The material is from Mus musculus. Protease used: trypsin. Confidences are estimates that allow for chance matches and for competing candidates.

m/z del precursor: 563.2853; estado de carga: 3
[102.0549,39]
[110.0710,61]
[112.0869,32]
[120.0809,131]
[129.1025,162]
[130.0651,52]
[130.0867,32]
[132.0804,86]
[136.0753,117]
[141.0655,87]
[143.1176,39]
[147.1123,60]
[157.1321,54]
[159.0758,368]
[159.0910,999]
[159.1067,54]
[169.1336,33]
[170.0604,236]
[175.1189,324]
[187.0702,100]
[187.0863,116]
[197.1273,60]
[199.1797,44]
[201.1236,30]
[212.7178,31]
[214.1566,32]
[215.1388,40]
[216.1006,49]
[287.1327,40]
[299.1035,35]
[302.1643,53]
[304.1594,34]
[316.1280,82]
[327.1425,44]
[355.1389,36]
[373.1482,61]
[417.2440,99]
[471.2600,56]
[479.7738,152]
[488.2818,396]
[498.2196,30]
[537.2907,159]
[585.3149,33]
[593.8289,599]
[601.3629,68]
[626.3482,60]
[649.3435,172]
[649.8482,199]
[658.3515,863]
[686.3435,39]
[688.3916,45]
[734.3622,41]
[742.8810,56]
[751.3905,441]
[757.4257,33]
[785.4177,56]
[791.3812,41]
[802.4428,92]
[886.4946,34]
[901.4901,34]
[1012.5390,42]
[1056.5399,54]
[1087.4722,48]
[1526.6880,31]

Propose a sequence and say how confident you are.
1) DAWEIDRNSIALER (prob. 0.99)

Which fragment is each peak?
imm. E (102.0549) | imm. R-NH3 (112.0869) | a2 (159.0758) | imm. W (159.0910) | y1 (175.1189) | b2 (187.0702) | SI internal (201.1236) | y2-NH3 (287.1327) | y2 (304.1594) | WE internal (316.1280) | b3-H2O (355.1389) | b3 (373.1482) | y3 (417.2440) | y4-NH3 (471.2600) | y8(2+) (479.7738) | y4 (488.2818) | y9(2+) (537.2907) | y10-NH3(2+) (585.3149) | y10(2+) (593.8289) | y5 (601.3629) | y11-H2O(2+) (649.3435) | y11-NH3(2+) (649.8482) | y11(2+) (658.3515) | y6 (688.3916) | y12-NH3(2+) (742.8810) | y12(2+) (751.3905) | y7-NH3 (785.4177) | y7 (802.4428) | y9-NH3 (1056.5399) | b9 (1087.4722)

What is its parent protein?
Tyrosine-protein kinase Fgr (Fgr, P14234), residues 242 to 255.